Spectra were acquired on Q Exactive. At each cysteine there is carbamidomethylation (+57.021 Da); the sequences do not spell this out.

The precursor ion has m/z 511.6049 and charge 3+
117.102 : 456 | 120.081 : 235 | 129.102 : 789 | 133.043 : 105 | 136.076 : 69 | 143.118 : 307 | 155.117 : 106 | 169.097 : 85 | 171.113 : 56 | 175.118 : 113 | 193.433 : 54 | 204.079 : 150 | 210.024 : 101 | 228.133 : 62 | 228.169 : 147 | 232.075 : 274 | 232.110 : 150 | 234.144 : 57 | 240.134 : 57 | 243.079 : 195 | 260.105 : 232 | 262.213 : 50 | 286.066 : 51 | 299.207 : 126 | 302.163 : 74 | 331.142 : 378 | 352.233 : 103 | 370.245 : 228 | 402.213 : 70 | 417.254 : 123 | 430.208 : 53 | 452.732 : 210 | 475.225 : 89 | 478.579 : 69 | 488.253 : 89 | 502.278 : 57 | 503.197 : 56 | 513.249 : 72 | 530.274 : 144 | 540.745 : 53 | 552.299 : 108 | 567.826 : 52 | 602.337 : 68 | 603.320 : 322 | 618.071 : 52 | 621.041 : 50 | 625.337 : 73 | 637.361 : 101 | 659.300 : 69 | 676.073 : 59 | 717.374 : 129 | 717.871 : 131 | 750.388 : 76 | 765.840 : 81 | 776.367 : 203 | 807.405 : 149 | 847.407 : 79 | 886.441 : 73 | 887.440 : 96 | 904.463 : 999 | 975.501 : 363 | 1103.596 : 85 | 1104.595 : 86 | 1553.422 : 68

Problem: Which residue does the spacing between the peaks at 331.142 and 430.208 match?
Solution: A residue mass of 99.068, that of valine (V), matches the observed gap of 99.066.

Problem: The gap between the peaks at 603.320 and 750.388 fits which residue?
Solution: The observed gap, 147.068, agrees with the residue mass of phenylalanine (F), 147.068.

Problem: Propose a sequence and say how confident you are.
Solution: VCAVKAPGFGENRK - 0.99

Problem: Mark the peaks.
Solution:
- 417.254: y_3
- 603.320: y_5
- 302.163: y_5++
- 750.388: y_6
- 807.405: y_7
- 904.463: y_8
- 452.732: y_8++
- 975.501: y_9
- 488.253: y_9++
- 1103.596: y_10
- 552.299: y_10++
- 637.361: y_12++
- 717.374: y_13++
- 478.579: y_13+++
- 260.105: b_2
- 331.142: b_3
- 430.208: b_4
- 129.102: y_1-H2O
- 886.441: y_8-H2O
- 887.440: y_8-NH3
- 232.110: a_2
- 402.213: a_4
- 143.118: internal AV-CO
- 169.097: internal AP
- 171.113: internal AV
- 204.079: internal CA-CO
- 228.169: internal VK
- 232.075: internal CA
- 299.207: internal AVK
- 370.245: internal AVKA
- 120.081: imm(F)
- 133.043: imm(C(cam))
- 717.871: y_13++ 13C
- 1104.595: y_10 13C